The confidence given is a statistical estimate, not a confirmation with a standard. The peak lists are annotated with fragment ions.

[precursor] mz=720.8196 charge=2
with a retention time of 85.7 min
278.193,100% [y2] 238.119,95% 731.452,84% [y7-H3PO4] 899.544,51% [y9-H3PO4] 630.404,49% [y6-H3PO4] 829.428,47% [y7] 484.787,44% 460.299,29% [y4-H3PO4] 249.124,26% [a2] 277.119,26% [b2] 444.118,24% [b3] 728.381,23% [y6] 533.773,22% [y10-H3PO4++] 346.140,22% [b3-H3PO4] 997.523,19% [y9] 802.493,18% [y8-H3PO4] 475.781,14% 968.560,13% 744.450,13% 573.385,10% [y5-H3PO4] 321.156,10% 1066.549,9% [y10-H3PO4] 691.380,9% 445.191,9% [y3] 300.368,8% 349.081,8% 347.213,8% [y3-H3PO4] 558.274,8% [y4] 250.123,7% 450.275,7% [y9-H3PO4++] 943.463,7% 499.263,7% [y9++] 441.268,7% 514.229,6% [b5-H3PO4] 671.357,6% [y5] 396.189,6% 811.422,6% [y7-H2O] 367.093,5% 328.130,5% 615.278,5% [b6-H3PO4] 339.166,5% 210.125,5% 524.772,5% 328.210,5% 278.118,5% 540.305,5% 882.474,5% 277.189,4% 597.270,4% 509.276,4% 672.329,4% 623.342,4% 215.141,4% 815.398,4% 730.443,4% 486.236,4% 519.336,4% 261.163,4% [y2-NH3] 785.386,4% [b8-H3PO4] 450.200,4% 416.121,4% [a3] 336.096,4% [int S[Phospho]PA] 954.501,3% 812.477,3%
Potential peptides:
  FES[Phospho]PATGILS[Phospho]PR[Label:13C(6)] (99%)
Modified residues: phosphorylation on S3, phosphorylation on S10 and a heavy SILAC label on R12; Precursor error: +3.6 ppm; Protein match: E3 SUMO-protein ligase RanBP2 (RANBP2, P49792); Order not shown by the fragments: F1-E2, P4-A5, P11-R12

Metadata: Biological source: Homo sapiens. Conditions of this sample: strain: Jurkat (CD22BBz CAR clone) co-incubated with NALM6; material: cells; time: 15 min co-incubation; extract: phosphopeptides (TiO2 and Fe-NTA enrichment); fraction: high pH fraction 11. Cleavage enzyme: trypsin. Spectra were recorded on Q Exactive HF-X using HCD fragmentation.